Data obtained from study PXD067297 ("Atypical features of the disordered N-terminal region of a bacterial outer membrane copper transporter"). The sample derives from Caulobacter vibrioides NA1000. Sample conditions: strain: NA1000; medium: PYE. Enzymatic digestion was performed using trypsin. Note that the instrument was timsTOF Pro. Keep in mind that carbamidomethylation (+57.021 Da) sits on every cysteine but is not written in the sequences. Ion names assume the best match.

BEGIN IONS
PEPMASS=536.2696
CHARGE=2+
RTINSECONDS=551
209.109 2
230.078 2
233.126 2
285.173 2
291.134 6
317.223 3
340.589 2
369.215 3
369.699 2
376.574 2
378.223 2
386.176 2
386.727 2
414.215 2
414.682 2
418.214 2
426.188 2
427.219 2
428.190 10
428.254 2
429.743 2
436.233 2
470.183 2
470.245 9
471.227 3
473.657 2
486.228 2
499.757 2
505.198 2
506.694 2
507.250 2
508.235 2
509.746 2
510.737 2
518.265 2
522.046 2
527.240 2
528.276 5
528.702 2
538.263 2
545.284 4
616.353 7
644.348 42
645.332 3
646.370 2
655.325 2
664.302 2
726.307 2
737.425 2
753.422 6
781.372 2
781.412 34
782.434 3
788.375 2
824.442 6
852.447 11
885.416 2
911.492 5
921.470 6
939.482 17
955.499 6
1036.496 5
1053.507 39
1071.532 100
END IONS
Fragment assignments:
291.134  y3
428.190  y4
545.284  b4
644.348  b5
781.412  b6
852.447  b7
939.482  b8
470.245  b8(2+)
418.214  b7-NH3(2+)
921.470  b8-H2O
753.422  a6
911.492  a8
1071.532  p
655.325  int PYVHAS
Suggested sequence: QRPYVHASN - 99%
Molecular formula: C46H70N16O14
Calculated monoisotopic mass: 1070.5257 Da
Mass error: -1.0 ppm
Intensity explained: 62%
Bonds covered: 5 of 8
Source protein: Uncharacterized protein CC_0911 (CC_0911, P33976)
Organism: Caulobacter vibrioides
Precursor neutral mass: 1070.525 Da
Specificity: one end was not made by the enzyme
Order not shown by the fragments: Q1-Y4